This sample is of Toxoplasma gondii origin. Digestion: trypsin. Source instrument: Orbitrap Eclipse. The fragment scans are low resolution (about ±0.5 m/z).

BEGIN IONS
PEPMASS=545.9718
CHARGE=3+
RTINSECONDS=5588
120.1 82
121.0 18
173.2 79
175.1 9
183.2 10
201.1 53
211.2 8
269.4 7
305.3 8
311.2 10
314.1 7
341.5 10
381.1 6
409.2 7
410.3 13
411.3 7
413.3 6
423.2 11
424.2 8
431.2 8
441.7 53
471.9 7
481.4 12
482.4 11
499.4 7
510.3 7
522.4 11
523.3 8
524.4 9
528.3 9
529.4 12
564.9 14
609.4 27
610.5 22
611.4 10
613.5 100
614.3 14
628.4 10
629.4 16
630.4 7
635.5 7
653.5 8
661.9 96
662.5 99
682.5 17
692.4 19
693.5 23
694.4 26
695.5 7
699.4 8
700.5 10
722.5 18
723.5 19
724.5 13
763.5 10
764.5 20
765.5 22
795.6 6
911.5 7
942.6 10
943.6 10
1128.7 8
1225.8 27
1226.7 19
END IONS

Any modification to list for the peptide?
None.

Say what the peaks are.
175.1 = y1+ +R; 682.5 = y5+; 795.6 = y6+ +L; 942.6 = y7+ +F; 471.9 = y7++; 529.4 = y8++ +D; 1128.7 = y9+ +A; 564.9 = y9++; 1225.8 = y10+ +P; 613.5 = y10++; 409.2 = y10+++; 661.9 = y11++ +P; 441.7 = y11+++; 201.1 = b2+ +TV; 314.1 = b3+ +L; 694.4 = b7+; 528.3 = y4-NH3+; 183.2 = b2-H2O+; 722.5 = b13-H2O++; 173.2 = a2+; 120.1 = imm(F); 695.5 = b7+ isotope; 1226.7 = y10+ isotope

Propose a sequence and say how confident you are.
TVLPPADFLHAWLR 99%

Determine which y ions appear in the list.
y1, y5, y6, y7, y8, y9, y10 and y11.

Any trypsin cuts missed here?
Zero.

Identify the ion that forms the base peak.
It is y10++ at m/z 613.5: the last 10 residues (PADFLHAWLR), charge 2+.